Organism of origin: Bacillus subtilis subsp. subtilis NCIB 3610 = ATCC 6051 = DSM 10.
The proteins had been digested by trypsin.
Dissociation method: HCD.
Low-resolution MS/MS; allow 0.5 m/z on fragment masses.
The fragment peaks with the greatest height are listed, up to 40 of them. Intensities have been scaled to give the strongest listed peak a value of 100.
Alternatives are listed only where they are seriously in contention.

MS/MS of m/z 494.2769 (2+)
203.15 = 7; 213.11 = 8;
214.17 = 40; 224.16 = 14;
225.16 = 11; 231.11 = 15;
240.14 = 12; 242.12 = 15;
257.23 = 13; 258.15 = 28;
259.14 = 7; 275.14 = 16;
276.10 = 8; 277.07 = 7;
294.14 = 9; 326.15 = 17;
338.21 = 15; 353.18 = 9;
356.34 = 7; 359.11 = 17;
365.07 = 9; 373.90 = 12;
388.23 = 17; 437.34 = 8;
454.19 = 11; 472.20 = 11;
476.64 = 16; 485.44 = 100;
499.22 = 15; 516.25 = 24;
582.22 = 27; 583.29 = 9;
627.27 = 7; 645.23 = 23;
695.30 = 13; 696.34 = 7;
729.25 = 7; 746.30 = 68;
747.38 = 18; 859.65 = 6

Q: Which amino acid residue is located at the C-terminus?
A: It is lysine (K).

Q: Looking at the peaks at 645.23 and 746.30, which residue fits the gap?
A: Gap: 101.07 | Match: threonine (T) | Residue mass: 101.05

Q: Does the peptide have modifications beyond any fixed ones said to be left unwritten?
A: None to report.

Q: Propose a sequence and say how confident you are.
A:
1. QITEQLQK (very high, 99%)

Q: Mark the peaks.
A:
214.17	a2
224.16	b2-H2O
242.12	b2
258.15	y2-NH3
275.14	y2
326.15	b3-NH3
373.90	y6(2+)
388.23	y3
454.19	b4-H2O
472.20	b4
485.44	prec-H2O(2+)
499.22	y4-NH3
516.25	y4
582.22	b5-H2O
583.29	b5-H2O+i
627.27	y5-H2O
645.23	y5
695.30	b6-H2O
729.25	y6-NH3
746.30	y6
747.38	y6+i

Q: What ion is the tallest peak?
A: m/z 485.44, ion prec-H2O(2+), the whole peptide after loss of water.

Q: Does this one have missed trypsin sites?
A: No, none.

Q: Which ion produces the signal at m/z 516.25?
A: You are looking at y4 at m/z 516.25, which corresponds to the last 4 residues (QLQK), charge 1+.